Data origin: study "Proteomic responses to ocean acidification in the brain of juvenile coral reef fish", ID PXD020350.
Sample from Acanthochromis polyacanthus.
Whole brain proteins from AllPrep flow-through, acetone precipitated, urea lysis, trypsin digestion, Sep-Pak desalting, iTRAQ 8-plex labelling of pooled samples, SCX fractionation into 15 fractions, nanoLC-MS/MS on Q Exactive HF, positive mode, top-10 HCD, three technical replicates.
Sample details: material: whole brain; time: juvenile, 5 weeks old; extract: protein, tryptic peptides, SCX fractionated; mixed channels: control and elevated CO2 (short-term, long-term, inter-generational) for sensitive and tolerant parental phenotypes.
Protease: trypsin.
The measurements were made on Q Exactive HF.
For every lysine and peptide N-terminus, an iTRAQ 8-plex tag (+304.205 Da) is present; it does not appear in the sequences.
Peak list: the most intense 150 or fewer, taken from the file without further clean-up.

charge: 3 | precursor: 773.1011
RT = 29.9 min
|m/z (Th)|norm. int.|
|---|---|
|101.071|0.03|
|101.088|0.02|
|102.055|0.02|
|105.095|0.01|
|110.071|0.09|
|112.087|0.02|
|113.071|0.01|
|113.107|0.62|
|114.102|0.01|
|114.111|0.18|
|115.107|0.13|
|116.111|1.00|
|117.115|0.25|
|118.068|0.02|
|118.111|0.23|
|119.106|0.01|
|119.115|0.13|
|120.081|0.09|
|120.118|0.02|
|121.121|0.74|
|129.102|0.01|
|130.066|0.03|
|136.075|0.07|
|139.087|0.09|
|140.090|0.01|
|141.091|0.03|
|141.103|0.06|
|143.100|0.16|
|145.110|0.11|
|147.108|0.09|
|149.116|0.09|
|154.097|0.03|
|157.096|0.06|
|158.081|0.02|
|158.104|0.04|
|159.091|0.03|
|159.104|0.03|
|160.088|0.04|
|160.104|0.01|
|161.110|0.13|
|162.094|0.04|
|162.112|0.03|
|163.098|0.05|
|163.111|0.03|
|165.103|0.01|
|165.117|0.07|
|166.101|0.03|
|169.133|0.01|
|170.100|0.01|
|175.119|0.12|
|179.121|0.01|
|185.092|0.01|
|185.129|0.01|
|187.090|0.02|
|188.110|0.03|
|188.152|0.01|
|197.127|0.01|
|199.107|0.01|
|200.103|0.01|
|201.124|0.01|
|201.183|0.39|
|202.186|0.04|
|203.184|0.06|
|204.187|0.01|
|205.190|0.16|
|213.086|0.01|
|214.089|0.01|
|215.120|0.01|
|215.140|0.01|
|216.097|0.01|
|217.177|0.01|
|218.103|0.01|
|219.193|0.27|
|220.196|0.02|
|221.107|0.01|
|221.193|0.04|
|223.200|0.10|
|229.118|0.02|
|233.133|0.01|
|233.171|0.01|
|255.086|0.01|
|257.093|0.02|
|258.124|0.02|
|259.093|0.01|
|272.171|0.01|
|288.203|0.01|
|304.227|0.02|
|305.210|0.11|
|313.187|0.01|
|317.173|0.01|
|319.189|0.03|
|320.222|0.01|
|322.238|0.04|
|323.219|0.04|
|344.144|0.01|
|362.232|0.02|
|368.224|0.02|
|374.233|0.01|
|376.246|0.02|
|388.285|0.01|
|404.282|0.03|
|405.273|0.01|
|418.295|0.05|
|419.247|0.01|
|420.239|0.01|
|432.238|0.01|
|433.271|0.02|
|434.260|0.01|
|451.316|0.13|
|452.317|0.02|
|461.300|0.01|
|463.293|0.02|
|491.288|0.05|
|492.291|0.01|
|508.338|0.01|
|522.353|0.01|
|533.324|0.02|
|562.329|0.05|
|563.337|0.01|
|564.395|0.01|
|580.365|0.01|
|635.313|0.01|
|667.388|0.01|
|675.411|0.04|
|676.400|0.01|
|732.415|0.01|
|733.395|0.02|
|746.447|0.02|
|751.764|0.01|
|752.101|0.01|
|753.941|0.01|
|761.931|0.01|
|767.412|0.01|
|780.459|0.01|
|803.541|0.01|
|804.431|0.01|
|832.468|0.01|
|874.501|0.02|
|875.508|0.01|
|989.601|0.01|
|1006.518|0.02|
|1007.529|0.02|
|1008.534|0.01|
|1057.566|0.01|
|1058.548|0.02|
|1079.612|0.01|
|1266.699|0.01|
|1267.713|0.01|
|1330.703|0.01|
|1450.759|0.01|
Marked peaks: 175.119 y_1, 1330.703 y_8, 491.288 b_1, 562.329 b_2, 675.411 b_3, 746.447 b_4, 874.501 b_5, 1450.759 b_10, 803.541 y_4-CH4SO, 989.601 y_6-CH4SO, 1266.699 y_8-CH4SO, 463.293 a_1, 751.764 p-CH4SO^3, 767.412 p-NH3^3, 101.071 imm Q, 112.087 imm R-NH3, 136.075 imm Y, 159.091 imm W, 305.210 cleaved tag, 113.107 reporter, 114.102 reporter, 114.111 reporter, 115.107 reporter, 116.111 reporter, 117.115 reporter, 118.111 reporter, 119.106 reporter, 119.115 reporter, 120.118 reporter, 121.121 reporter, 492.291 b_1 13C, 563.337 b_2 13C, 752.101 p-CH4SO^3 13C, 875.508 b_5 13C, 1267.713 y_8-CH4SO 13C
ID: WAIAQLNYADM[Oxidation]LKR - 0.90
Mods: oxidation on M11; Calculated monoisotopic mass: 2316.2874 Da; Matched intensity: 52%; Cleavages seen: 8 of 13; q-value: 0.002; Source protein: Cytoplasmic dynein 1 heavy chain 1 (A0A3Q1GM75); Position in protein: 3385-3398; Residues the ladder does not order: N7-D10, M11-K13